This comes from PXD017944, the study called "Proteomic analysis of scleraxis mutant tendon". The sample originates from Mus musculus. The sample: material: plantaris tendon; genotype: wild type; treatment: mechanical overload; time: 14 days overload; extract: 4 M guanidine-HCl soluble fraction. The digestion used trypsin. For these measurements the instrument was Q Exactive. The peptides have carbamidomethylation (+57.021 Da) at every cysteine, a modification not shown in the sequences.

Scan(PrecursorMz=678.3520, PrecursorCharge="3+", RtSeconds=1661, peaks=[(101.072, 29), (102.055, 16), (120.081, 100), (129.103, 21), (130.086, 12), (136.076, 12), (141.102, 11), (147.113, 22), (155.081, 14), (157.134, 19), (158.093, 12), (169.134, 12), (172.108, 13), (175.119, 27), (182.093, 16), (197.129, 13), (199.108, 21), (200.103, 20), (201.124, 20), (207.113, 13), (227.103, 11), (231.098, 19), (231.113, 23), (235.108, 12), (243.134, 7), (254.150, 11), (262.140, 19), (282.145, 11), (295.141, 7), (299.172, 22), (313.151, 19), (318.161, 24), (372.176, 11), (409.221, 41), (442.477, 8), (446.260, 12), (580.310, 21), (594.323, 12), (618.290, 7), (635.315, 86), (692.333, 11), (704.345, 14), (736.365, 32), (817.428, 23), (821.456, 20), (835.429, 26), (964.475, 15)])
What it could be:
- VPAPTNLQFTEVTPESFR (secure, 99%)
Chemical formula: C92H141N23O29
Error: +3.7 ppm
Intensity explained: 67%
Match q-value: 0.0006
Protein's organism: Mus musculus
Measured neutral mass: 2032.034 Da
What each peak is: 175.119 y1 +R, 409.221 y3 +SF, 635.315 y5 +PE, 318.161 y5^2+, 736.365 y6 +T, 835.429 y7 +V, 964.475 y8 +E, 197.129 b2 +VP, 580.310 b6, 821.456 b8 +LQ, 158.093 y1-NH3, 618.290 y5-NH3, 817.428 y7-H2O, 169.134 a2, 199.108 int(PT), 201.124 int(VT), 207.113 int(SF-CO), 227.103 int(PE), 231.098 int(TE), 235.108 int(SF), 295.141 int(PTN-H2O), 313.151 int(PTN), 594.323 int(PAPTNL), 101.072 Imm-Q, 102.055 Imm-E, 120.081 Imm-F